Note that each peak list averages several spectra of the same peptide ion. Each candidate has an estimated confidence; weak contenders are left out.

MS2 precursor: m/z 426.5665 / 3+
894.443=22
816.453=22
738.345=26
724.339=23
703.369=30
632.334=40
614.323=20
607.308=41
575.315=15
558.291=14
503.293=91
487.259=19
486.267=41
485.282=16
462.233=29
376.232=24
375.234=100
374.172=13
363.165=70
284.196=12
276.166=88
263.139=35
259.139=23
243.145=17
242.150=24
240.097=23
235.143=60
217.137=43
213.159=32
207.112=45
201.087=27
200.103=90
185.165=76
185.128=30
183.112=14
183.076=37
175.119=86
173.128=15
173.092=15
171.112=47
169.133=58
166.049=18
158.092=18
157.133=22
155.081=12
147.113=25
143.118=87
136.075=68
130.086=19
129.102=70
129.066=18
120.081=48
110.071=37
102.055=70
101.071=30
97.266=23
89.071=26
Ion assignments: Q immonium = 101.071, E immonium = 102.055, Y immonium = 136.075, internal-LA-CO = 157.133, y1-NH3 = 158.092, internal-AE-CO = 173.092, y1 = 175.119, b2-NH3 = 183.076, internal-LA = 185.128, internal-VL-CO = 185.165, b2 = 200.103, internal-AE = 201.087, internal-VL = 213.159, internal-YV-CO = 235.143, y4-H2O²⁺ = 243.145, y2-NH3 = 259.139, internal-YV = 263.139, y2 = 276.166, internal-VLA = 284.196, b3 = 363.165, y3 = 375.234, y3 isotope = 376.232, b4 = 462.233, y4-H2O = 485.282, y4-NH3 = 486.267, y4 = 503.293, b5-NH3 = 558.291, b5 = 575.315, y5-H2O = 614.323, y5 = 632.334, y6 = 703.369, y7 = 816.453
Peptide: AQYVLAEQVTR [0.99]
PTMs: none
Calculated monoisotopic mass: 1276.6776 Da
Matched intensity: 63%
Bonds covered: 9 of 10
Protein match: Tyrosine--tRNA ligase (tyrS, P0AGJ9)
Protein's organism: Escherichia coli
Order not fixed by the main ion series: A1-Q2

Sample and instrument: The sample originates from Escherichia coli. Fragmented by HCD.